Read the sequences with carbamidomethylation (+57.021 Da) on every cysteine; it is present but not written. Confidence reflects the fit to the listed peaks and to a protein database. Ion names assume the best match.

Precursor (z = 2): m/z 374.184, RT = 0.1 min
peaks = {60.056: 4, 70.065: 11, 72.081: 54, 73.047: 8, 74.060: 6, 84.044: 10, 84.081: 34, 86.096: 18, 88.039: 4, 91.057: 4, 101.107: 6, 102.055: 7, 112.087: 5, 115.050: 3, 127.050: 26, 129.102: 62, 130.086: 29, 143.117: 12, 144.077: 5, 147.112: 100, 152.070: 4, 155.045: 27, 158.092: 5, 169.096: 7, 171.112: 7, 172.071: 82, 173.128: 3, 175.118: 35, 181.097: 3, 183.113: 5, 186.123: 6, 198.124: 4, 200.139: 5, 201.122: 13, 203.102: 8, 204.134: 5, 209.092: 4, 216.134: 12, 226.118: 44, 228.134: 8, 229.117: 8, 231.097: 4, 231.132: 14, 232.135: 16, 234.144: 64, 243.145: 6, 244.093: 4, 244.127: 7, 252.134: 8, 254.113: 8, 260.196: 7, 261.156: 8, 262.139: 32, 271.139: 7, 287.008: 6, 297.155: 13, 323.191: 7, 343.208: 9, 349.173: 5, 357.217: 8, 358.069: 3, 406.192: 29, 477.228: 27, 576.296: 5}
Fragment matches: 147.112 -> y1, 234.144 -> y2, 349.173 -> y3, 406.192 -> y4, 477.228 -> y5, 576.296 -> y6, 172.071 -> b2, 271.139 -> b3, 129.102 -> y1-H2O, 130.086 -> y1-NH3, 216.134 -> y2-H2O, 155.045 -> b2-NH3, 254.113 -> b3-NH3, 144.077 -> a2, 243.145 -> a3, 143.117 -> internal VA-CO, 171.112 -> internal VA, 228.134 -> internal VAG, 244.093 -> internal AGD, 72.081 -> V immonium, 84.081 -> K-NH3 immonium, 88.039 -> D immonium, 101.107 -> K immonium
Putative peptide: GNVAGDSK
Confidence in the match: 0.99
Other possibilities: none found
PTMs: none
Monoisotopic mass: 746.3559 Da
Backbone bonds with an ion: 6 of 7
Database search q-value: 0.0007
Observed mass: 746.353 Da

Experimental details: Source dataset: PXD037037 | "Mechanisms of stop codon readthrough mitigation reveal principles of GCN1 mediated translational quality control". Species in the dataset: Caenorhabditis elegans and Homo sapiens. Digestion was done with trypsin. Mass spectrometer: Q Exactive HF. Fragmentation method: HCD.